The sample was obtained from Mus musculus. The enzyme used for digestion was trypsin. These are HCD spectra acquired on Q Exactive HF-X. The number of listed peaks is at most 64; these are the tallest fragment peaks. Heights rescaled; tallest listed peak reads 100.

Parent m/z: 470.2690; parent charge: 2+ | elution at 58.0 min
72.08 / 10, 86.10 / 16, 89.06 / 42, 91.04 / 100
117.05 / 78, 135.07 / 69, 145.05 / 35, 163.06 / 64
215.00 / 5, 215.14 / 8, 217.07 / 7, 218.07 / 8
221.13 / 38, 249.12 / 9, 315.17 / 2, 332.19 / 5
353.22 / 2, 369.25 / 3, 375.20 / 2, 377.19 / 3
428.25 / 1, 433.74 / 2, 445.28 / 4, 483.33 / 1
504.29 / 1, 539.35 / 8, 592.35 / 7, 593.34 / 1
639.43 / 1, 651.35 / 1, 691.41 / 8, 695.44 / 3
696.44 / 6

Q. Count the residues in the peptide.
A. Residue count: 8.

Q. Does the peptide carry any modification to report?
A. The answer is no.

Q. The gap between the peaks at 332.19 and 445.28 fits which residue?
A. That is a gap of 113.09, so it matches leucine or isoleucine (L/I) (residue mass 113.08).

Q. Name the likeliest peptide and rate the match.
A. TFVFLNAK
ID confidence: 0.99
Alternative assignments: none close

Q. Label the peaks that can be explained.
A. 332.19 is y(3) | 445.28 is y(4) | 592.35 is y(5) | 691.41 is y(6) | 249.12 is b(2) | 315.17 is y(3)-NH3 | 428.25 is y(4)-NH3 | 221.13 is a(2) | 72.08 is immonium V | 86.10 is immonium L/I

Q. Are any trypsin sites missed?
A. No, none.